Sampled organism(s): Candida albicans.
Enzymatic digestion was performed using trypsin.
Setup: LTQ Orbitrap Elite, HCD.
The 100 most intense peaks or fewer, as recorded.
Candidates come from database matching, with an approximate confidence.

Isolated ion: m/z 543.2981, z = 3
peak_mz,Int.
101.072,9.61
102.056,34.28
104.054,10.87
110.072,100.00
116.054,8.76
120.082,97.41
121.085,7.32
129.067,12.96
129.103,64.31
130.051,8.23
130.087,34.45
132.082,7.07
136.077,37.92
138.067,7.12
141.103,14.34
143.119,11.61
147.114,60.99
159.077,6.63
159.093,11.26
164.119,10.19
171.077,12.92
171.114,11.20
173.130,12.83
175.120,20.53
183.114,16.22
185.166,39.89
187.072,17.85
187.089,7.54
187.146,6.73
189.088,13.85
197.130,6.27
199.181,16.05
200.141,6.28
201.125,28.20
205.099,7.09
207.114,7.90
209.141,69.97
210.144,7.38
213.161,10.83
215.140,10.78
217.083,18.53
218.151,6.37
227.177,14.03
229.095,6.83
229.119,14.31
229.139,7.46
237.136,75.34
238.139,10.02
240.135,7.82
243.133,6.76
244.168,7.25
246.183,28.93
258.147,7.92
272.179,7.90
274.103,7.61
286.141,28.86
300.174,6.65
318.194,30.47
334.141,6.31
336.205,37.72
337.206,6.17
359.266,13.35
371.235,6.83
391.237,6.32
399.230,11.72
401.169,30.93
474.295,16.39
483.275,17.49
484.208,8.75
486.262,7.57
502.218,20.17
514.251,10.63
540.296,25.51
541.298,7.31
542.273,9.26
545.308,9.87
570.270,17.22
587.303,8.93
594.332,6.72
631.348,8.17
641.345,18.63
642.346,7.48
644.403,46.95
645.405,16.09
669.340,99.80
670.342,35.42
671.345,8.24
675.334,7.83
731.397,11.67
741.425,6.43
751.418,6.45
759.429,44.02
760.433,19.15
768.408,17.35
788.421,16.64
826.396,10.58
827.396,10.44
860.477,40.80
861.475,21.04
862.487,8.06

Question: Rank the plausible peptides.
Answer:
1. HVVFGEVTDGLDIVK (confidence 99%)

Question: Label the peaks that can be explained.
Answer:
imm E 102.056
imm H 110.072
imm F 120.082
imm F isotope 121.085
y1-H2O 129.103
y1-NH3 130.087
internal GL-CO 143.119
y1 147.114
internal GE-CO 159.077
internal GL 171.114
internal VT-CO 173.130
internal VT-H2O 183.114
internal IV-CO 185.166
internal GE 187.072
internal TD-CO 189.088
internal VT 201.125
internal FG 205.099
a2 209.141
a2 isotope 210.144
internal IV 213.161
internal TD 217.083
internal EV 229.119
y4-NH3^2 229.139
b2 237.136
b2 isotope 238.139
y2 246.183
internal TDG 274.103
internal GEV 286.141
b3-H2O 318.194
internal FGE 334.141
b3 336.205
b3 isotope 337.206
y3 359.266
internal GLDI 399.230
internal DGLD 401.169
y4 474.295
b4 483.275
b5 540.296
b5 isotope 541.298
a6 641.345
a6 isotope 642.346
y6 644.403
y6 isotope 645.405
b6 669.340
b6 isotope 670.342
b6 2nd isotope 671.345
y7-H2O 741.425
y7 759.429
y7 isotope 760.433
b7 768.408
y8 860.477
y8 isotope 861.475

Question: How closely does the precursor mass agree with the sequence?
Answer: The error is +6.6 ppm relative to the theoretical m/z of 543.2945.

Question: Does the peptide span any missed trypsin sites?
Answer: Zero missed sites.